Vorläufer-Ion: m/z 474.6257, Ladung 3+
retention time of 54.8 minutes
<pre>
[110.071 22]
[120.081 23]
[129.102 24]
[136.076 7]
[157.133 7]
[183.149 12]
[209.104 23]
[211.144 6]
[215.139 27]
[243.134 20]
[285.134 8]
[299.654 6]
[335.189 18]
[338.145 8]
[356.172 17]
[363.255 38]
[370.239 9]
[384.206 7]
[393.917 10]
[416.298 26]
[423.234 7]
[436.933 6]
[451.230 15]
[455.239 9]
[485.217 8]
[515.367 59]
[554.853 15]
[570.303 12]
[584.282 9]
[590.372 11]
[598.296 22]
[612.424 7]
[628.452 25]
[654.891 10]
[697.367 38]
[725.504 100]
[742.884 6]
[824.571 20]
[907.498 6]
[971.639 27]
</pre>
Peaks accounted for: y3 416.298, y4 515.367, y5 628.452, y6 725.504, y6^2 363.255, y7 824.571, y8 971.639, y9^2 554.853, y9^3 370.239, y10^2 590.372, y10^3 393.917, y11^2 654.891, y11^3 436.933, b2 243.134, b4 451.230, b5 598.296, b5^2 299.654, b6 697.367, b8 907.498, a2 215.139, a4 423.234, a5 570.303, internal PL-28 183.149, internal AH 209.104, internal PL 211.144, internal HF 285.134, internal EAH 338.145, internal AHF 356.172, internal HFV 384.206, internal AHFV 455.239, internal EAHF 485.217, immonium H 110.071, immonium F 120.081
Proposed peptides:
1. LEAHFVPLVKRL: confident
PTMs: none
Chemical formula: C68H112N18O15
Theoretical neutral mass: 1420.8555 Da
Matched intensity: 89%
Bond coverage: 9 of 11
Precursor neutral mass: 1420.855 Da
Order taken from the database: K10-L12

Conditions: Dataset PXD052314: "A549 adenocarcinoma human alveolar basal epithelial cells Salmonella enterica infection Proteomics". Species in the dataset: Escherichia coli and Homo sapiens. Experimental condition: strain: A549; material: cells. No protease was used to prepare these peptides. Mass spectrometer Orbitrap Exploris 480, fragmentation HCD.